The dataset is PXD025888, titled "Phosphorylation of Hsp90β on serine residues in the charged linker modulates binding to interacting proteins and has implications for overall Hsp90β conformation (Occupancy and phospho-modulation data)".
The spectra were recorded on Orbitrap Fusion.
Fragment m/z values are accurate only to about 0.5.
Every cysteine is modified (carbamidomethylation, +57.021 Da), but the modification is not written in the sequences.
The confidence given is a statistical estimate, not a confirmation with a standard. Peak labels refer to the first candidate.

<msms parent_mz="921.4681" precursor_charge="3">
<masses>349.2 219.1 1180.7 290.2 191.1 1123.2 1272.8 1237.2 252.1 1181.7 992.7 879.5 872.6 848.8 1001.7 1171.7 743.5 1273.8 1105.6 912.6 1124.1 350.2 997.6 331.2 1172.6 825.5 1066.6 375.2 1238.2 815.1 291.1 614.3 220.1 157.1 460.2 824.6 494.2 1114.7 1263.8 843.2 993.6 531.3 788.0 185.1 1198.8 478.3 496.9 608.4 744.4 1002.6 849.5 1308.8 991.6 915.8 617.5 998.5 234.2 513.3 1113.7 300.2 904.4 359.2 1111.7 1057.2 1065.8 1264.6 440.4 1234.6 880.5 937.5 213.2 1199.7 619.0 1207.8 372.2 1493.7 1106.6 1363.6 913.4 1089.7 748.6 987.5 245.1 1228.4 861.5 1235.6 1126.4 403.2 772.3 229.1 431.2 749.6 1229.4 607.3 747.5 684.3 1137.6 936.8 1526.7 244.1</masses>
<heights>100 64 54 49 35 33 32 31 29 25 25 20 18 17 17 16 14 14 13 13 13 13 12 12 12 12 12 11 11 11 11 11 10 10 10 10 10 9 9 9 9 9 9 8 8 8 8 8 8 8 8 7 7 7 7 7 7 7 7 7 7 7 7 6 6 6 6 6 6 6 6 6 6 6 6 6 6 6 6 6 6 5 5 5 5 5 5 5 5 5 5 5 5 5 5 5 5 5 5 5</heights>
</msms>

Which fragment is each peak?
[(252.1, "y2 +PK[Label:13C(6)15N(2)]"), (349.2, "y3 +P"), (478.3, "y4 +E"), (743.5, "y6 +EK[Label:13C(6)15N(2)]"), (879.5, "y7 +K[Label:13C(6)15N(2)]"), (440.4, "y7²⁺"), (992.7, "y8 +I"), (496.9, "y8²⁺"), (1105.6, "y9 +I"), (815.1, "y13²⁺"), (1123.2, "y18²⁺"), (1180.7, "y19²⁺ +D"), (1237.2, "y20²⁺ +L"), (825.5, "y20³⁺"), (1272.8, "y21²⁺ +A"), (848.8, "y21³⁺"), (219.1, "b2 +FA"), (290.2, "b3 +A"), (403.2, "b4 +L"), (1207.8, "b20²⁺"), (234.2, "y2-H2O"), (331.2, "y3-H2O"), (460.2, "y4-H2O"), (861.5, "y7-H2O"), (1171.7, "y19-H2O²⁺"), (1263.8, "y21-H2O²⁺"), (1198.8, "b20-H2O²⁺"), (191.1, "a2"), (375.2, "a4"), (614.3, "y5 or b6-H2O"), (872.6, "y14²⁺ or y22³⁺"), (1001.7, "y16²⁺ or b17-H2O²⁺"), (350.2, "y3+i"), (744.4, "y6+i"), (880.5, "y7+i"), (993.6, "y8+i"), (1106.6, "y9+i")]

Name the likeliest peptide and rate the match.
FAALDNEEEDK[Label:13C(6)15N(2)]EEEIIK[Label:13C(6)15N(2)]EK[Label:13C(6)15N(2)]EPPK[Label:13C(6)15N(2)] [0.99]

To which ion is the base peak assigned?
The annotation at m/z 349.2 is y3, which stands for the last 3 residues (PPK), charge 1+.

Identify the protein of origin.
ATP-binding cassette sub-family F member 1 (ABCF1, Q8NE71), residues 193 to 215.

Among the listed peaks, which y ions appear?
y2, y3, y4, y6, y7, y8, y9, y13, y18, y19, y20 and y21.

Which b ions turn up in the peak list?
b2, b3, b4 and b20.